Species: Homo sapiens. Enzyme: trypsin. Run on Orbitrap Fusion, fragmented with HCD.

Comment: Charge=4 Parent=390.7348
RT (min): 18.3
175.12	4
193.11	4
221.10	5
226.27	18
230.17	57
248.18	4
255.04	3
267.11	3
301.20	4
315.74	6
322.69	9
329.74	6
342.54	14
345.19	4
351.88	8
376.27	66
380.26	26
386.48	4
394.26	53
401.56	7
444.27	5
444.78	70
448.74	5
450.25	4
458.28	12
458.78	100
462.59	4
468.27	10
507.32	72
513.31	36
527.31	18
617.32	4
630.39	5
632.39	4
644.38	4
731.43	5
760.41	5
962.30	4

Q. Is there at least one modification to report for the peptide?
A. Yes. What should be reported: a TMT 6/10/11-plex tag on the N-terminus, a TMT 6/10/11-plex tag on K2 and a TMT 6/10/11-plex tag on K7.

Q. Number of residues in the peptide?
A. 7 amino acid residues.

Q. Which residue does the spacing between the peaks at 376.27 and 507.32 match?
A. The distance between the peaks is 131.05, which fits the residue mass of methionine (M), 131.04.

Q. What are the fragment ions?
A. 376.27 y(1) | 507.32 y(2) | 644.38 y(3) | 322.69 y(3)++ | 301.20 b(1) | 329.74 b(2)++ | 394.26 b(3)++ | 458.78 b(4)++ | 527.31 b(5)++ | 351.88 b(5)+++ | 386.48 precursor-NH3++++ | 267.11 int EH | 230.17 tag ion

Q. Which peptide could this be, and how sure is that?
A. [TMT6plex]-AK[TMT6plex]EEHMK[TMT6plex]
Confidence: 0.99

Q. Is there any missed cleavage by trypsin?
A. 1 found, after K2.